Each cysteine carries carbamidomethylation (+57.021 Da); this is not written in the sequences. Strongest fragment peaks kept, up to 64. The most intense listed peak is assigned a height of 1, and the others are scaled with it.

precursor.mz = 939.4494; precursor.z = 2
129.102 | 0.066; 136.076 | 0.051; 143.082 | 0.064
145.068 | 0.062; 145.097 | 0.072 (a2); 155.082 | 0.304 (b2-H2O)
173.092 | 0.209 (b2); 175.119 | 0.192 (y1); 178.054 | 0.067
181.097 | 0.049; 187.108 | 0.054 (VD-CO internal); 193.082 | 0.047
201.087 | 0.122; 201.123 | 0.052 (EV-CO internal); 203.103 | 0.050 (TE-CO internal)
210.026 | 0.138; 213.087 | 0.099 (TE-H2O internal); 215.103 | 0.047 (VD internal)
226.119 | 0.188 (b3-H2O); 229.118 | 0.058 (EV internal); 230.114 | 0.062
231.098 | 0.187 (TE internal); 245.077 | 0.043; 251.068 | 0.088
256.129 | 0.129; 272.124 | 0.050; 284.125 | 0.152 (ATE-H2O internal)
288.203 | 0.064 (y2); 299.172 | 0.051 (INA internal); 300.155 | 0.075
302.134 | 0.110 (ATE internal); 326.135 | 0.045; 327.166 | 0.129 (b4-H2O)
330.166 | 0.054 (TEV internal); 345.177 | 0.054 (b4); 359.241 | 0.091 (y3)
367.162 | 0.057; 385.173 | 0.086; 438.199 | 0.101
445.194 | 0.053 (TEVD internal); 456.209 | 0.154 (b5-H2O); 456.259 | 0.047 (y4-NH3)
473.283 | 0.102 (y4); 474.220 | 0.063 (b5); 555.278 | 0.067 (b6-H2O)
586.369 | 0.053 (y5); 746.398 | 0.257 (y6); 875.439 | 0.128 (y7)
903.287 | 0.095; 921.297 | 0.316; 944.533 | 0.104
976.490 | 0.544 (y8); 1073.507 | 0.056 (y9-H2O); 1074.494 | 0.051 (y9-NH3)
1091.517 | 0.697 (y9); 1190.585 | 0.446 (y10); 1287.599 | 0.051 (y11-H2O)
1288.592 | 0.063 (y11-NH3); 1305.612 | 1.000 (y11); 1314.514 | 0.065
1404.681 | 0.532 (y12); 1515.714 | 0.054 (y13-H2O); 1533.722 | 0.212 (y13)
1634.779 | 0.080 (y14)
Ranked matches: {"ATATEVDVDTECINAIR": "99%"}
Monoisotopic mass: 1876.8837 Da
Mass error: +0.3 ppm
Explained intensity: 78%
Cleavages seen: 15 of 16
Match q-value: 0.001

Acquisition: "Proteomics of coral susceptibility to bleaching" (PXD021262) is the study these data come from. Sample details: organism: Montipora capitata; material: coral tissue and skeletal matrix. enzyme=trypsin. Instrument: Q Exactive, HCD.